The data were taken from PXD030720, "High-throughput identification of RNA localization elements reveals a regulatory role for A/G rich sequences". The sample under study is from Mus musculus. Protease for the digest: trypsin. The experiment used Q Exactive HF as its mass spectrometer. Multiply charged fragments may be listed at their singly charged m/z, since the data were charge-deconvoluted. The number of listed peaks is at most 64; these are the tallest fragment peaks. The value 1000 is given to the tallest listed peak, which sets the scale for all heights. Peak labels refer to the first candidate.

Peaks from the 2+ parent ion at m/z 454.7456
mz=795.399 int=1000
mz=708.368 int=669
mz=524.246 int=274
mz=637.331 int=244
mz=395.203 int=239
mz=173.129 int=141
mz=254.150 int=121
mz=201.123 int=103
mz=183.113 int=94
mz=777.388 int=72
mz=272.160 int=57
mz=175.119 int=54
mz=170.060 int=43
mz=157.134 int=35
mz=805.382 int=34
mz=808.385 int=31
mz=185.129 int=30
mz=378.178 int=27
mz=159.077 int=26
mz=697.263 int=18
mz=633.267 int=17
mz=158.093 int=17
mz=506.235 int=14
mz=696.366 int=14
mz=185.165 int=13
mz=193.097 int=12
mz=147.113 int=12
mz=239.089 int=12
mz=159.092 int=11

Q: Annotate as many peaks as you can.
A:
m/z 175.119: y1+ +R
m/z 395.203: y3+ +GY
m/z 524.246: y4+ +E
m/z 637.331: y5+ +L
m/z 708.368: y6+ +A
m/z 795.399: y7+ +S
m/z 201.123: b2+ +IS
m/z 272.160: b3+ +A
m/z 158.093: y1-NH3+
m/z 378.178: y3-NH3+
m/z 506.235: y4-H2O+
m/z 777.388: y7-H2O+
m/z 183.113: b2-H2O+
m/z 254.150: b3-H2O+
m/z 173.129: a2+
m/z 157.134: int. AL-CO
m/z 159.077: int. SA
m/z 185.129: int. AL

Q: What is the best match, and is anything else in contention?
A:
- ISALEGYR: 99%